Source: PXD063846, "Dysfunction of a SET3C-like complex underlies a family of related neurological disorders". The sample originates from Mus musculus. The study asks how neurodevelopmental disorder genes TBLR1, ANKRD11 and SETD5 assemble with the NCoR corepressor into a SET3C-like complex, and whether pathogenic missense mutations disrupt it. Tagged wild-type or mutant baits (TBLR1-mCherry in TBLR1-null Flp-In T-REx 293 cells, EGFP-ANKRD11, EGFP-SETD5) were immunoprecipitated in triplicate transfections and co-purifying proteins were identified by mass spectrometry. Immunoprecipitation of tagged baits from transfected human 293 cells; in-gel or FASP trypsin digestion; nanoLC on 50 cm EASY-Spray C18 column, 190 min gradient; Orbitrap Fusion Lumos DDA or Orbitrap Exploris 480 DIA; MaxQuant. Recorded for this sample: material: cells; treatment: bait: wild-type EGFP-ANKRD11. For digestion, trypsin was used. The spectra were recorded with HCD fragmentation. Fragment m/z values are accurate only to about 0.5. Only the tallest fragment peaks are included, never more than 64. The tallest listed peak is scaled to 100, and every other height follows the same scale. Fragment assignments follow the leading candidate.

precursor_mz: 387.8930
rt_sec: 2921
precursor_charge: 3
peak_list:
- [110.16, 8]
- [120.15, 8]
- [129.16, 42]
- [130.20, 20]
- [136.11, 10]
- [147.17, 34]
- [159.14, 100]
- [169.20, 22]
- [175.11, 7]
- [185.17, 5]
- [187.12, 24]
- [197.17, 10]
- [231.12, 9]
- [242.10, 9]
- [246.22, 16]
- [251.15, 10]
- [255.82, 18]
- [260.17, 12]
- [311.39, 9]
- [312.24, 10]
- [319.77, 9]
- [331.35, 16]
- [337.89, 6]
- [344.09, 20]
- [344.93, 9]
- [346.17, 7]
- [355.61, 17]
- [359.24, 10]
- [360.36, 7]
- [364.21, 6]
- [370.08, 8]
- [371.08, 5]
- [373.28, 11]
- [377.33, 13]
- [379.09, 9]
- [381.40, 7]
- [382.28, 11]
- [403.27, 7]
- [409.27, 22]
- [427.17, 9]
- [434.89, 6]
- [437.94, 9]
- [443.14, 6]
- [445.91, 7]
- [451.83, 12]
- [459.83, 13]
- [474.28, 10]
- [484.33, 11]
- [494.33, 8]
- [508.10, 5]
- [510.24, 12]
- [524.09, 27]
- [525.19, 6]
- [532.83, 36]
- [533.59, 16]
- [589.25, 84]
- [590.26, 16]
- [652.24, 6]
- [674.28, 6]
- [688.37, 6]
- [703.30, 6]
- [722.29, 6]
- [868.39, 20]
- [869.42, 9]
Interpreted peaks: [(110.16, "H immonium"), (129.16, "y1-H2O"), (147.17, "y1"), (187.12, "y3(2+)"), (242.10, "y2-H2O"), (255.82, "y4(2+)"), (260.17, "y2"), (319.77, "y5(2+)"), (355.61, "y9(3+)"), (373.28, "y3"), (377.33, "y6(2+)"), (409.27, "b4"), (434.89, "y7(2+)"), (451.83, "b8(2+)"), (484.33, "y8(2+)"), (510.24, "y4"), (524.09, "b5"), (525.19, "b5 iso1"), (532.83, "y9(2+)"), (652.24, "b6"), (868.39, "y7"), (869.42, "y7 iso1")]
Interpretation: PPVDDKHLLK (near certain, 99%)
Theoretical neutral mass: 1160.6554 Da
Mass error: +1.6 ppm
Cleavages seen: 9 of 9
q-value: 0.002
Measured neutral mass: 1160.657 Da
Cleavage: one end was not made by the enzyme
Stretches of unproven order: none